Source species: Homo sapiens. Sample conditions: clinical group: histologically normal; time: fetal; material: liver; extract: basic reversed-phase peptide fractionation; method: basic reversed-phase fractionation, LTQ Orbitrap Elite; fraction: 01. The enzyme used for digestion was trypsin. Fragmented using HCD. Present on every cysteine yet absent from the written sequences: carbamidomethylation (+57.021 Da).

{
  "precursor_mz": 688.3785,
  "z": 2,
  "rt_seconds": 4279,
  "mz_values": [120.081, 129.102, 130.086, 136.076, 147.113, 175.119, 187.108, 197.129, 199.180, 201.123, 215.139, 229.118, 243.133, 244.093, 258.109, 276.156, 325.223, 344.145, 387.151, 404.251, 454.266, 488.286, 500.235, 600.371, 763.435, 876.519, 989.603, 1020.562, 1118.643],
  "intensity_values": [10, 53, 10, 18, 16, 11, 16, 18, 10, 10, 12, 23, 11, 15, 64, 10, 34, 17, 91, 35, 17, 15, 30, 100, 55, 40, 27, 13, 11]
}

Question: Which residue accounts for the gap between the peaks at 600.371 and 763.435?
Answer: The spacing comes out at 163.064. That corresponds to tyrosine (Y), residue mass 163.063.

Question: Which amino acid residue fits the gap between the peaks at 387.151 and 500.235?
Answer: Here the gap is 113.084, a match for leucine or isoleucine (L/I) with its residue mass of 113.084.

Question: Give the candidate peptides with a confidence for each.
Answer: (+43.01)-DVELLYPVKEK (prob. 0.99)

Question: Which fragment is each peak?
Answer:
129.102	y1-18
130.086	y1-17
136.076	immonium Y
147.113	y1
197.129	int PV
201.123	int VE-28
215.139	int EL-28
229.118	int VE
243.133	int EL
258.109	b2
276.156	y2
325.223	int PVK
387.151	b3
404.251	y3
454.266	int PVKE
488.286	int YPVK
500.235	b4
600.371	y5
763.435	y6
876.519	y7
989.603	y8
1118.643	y9

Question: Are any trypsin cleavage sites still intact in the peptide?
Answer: Cleavage did not occur after K9; the total is 1.